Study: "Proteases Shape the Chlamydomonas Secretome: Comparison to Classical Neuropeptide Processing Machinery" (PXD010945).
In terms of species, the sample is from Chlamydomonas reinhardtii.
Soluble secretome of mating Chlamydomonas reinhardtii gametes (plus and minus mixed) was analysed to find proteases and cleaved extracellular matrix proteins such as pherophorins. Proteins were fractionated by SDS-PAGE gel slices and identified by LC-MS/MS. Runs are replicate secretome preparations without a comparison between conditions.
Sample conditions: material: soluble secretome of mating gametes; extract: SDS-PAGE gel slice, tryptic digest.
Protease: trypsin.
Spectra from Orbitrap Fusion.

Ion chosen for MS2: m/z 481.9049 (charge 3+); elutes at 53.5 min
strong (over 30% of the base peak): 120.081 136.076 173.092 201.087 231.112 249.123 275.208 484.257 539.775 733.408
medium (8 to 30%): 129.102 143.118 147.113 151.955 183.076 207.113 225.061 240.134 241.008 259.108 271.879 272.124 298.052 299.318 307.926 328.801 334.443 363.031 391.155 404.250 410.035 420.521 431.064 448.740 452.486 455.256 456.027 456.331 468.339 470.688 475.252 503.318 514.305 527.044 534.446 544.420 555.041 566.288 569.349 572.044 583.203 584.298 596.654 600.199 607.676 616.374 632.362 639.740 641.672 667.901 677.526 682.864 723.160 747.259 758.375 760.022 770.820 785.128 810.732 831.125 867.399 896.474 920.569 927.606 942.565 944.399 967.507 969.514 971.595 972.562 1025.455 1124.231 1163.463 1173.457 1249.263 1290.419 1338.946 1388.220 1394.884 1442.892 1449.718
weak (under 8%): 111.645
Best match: EFAEAYTEVEKK
Reliability: 0.99
PTMs: none; Molecular formula: C65H98N14O23; Matched intensity: 36%; Bond coverage: 9 of 11; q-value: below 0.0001; Observed mass: 1442.693 Da; Order not fixed by the main ion series: E1-F2, A3-E4
Marked peaks: y1 = 147.113 | y2 = 275.208 | y3 = 404.250 | y4 = 503.318 | y5 = 632.362 | y6 = 733.408 | y7 = 896.474 | y7^2 = 448.740 | y8 = 967.507 | y8^2 = 484.257 | y10^2 = 584.298 | y1-H2O = 129.102 | y8-H2O^2 = 475.252 | y9-H2O^2 = 539.775 | b2-H2O = 259.108 | a2 = 249.123 | internal AEA = 272.124 | immonium F = 120.081 | immonium Y = 136.076